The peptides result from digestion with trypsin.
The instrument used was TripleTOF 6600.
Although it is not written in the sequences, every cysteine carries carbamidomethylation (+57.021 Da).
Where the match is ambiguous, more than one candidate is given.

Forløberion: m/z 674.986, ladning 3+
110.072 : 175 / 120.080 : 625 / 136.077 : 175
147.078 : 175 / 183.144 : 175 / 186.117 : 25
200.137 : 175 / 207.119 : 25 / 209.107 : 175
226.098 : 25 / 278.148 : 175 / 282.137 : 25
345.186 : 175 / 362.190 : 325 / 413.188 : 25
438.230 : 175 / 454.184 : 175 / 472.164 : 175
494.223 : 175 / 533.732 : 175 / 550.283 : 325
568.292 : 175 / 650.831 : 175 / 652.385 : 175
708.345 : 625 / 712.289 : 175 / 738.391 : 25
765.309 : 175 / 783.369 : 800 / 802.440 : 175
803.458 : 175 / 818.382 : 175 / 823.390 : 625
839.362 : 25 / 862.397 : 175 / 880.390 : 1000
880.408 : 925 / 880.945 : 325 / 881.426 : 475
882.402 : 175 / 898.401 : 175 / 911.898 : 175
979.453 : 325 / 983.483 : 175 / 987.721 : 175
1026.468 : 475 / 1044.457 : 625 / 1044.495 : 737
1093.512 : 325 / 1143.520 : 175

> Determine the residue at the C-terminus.
K, lysine.

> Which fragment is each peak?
[(110.07, "immonium H"), (120.08, "immonium F"), (209.11, "b2"), (345.19, "y3-NH3"), (362.19, "y3"), (494.22, "b10(2+)"), (550.28, "y5"), (708.35, "y7"), (783.37, "b8"), (823.39, "y8"), (862.40, "y9-H2O"), (880.41, "y9"), (881.43, "y9+i"), (979.45, "y10"), (1026.47, "b11-H2O"), (1044.46, "b11"), (1093.51, "y12"), (1143.52, "b12")]

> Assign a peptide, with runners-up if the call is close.
AHSASLTDFGGVGDGTTSNTK (almost certain)

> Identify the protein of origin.
Polygalacturonase (VitviT2T_001699, A0ABY9BGC7), residues 50 to 70.

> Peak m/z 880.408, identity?
The ion y9 accounts for m/z 880.408: the last 9 residues (GDGTTSNTK), charge 1+.

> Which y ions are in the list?
y3, y5, y7, y8, y9, y10 and y12.

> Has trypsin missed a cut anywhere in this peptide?
No missed cleavages.